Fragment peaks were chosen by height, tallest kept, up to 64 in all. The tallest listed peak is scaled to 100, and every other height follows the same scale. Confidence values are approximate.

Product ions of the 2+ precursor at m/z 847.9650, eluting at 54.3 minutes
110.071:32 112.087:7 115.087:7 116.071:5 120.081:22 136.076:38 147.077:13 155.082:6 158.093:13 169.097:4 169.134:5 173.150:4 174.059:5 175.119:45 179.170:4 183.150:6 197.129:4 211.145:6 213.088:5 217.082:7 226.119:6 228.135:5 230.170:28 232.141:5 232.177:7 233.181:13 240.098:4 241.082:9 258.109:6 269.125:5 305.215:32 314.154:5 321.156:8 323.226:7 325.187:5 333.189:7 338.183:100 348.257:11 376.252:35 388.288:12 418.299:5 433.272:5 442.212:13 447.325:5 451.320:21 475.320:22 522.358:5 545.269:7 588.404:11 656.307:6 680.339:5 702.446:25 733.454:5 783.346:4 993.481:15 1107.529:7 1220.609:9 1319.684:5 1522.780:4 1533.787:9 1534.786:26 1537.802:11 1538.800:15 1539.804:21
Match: [+304.2071]-AVLNPLCQVDYR [high, 99%]
Elemental formula: C69[13C]7H124N18[15N]2O21S
Calculated mass: 1693.9146 Da
Precursor mass error: +0.5 ppm
Intensity explained: 55%
Bond coverage: 8 of 11
Measured neutral mass: 1693.915 Da
Order not shown by the fragments: P5-L6, Q8-D10
Matched peaks: Imm-R-NH3 = 112.087, Imm-Y = 136.076, y1-NH3+ = 158.093, y1+ = 175.119, internal PL-CO = 183.150, internal PL = 211.145, internal LN = 228.135, intact tag = 305.215, internal PLC = 314.154, y2-NH3+ = 321.156, internal LNP = 325.187, y2+ = 338.183, a1+ = 348.257, b1+ = 376.252, internal PLCQ = 442.212, a2+ = 447.325, b2+ = 475.320, b3+ = 588.404, internal PLCQVD = 656.307, y5+ = 680.339, b4+ = 702.446, y6+ = 783.346, y8+ = 993.481, y9+ = 1107.529, y10+ = 1220.609, y11+ = 1319.684

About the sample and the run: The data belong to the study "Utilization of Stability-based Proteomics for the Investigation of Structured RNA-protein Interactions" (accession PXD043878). Species of origin: Homo sapiens. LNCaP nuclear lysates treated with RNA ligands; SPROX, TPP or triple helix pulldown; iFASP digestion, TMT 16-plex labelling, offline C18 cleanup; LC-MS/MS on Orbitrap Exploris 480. The sample: strain: LNCaP; material: nuclear lysate. Enzyme used for proteolysis: trypsin. Acquisition: HCD on Orbitrap Exploris 480.